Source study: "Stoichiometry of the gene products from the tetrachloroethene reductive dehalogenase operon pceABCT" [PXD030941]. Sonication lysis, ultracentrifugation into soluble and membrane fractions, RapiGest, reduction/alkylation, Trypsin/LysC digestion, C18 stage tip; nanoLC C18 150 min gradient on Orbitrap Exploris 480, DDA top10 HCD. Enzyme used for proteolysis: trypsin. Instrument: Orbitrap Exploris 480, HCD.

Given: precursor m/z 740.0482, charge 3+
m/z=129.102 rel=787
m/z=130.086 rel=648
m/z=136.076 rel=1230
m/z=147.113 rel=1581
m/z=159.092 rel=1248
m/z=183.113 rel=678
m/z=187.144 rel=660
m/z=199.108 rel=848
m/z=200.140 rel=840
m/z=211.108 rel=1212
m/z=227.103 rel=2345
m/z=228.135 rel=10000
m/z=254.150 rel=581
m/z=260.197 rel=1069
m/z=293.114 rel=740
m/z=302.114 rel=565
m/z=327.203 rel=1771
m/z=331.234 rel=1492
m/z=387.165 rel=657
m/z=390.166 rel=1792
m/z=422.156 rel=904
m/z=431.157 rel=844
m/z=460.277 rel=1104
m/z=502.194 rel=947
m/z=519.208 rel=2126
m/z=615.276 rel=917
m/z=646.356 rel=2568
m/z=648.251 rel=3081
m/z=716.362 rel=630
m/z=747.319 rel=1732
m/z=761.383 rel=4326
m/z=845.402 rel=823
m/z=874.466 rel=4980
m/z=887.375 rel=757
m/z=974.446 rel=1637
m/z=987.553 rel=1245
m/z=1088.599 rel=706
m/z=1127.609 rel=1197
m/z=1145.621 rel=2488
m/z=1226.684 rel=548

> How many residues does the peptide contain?
A total of 19 residues.

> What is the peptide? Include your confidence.
INVPEYEEVGTLLDWEALK
Reliability: 0.99

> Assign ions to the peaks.
| m/z | ion |
|---|---|
| 228.135 | b2 |
| 874.466 | y7 |
| 761.383 | y6 |
| 648.251 | internal PEYEE |
| 646.356 | y5 |
| 1145.621 | y10 |
| 227.103 | internal PE |
| 519.208 | internal PEYE |
| 390.166 | internal PEY |
| 327.203 | b3 |
| 747.319 | internal PEYEEV |
| 974.446 | b8 |
| 147.113 | y1 |
| 331.234 | y3 |
| 159.092 | immonium W |
| 987.553 | y8 |
| 136.076 | immonium Y |
| 211.108 | b2-NH3 |
| 1127.609 | y10-H2O |
| 460.277 | y4 |
| 260.197 | y2 |
| 502.194 | internal DWEA |
| 422.156 | internal EYE |
| 199.108 | internal PE-CO |
| 431.157 | internal DWE |
| 200.140 | a2 |
| 845.402 | b7 |
| 129.102 | y1-H2O |
| 293.114 | internal EY |
| 1088.599 | y9 |
| 387.165 | internal WEA |
| 130.086 | y1-NH3 |
| 716.362 | b6 |
| 302.114 | internal DW |
| 1226.684 | y11-H2O |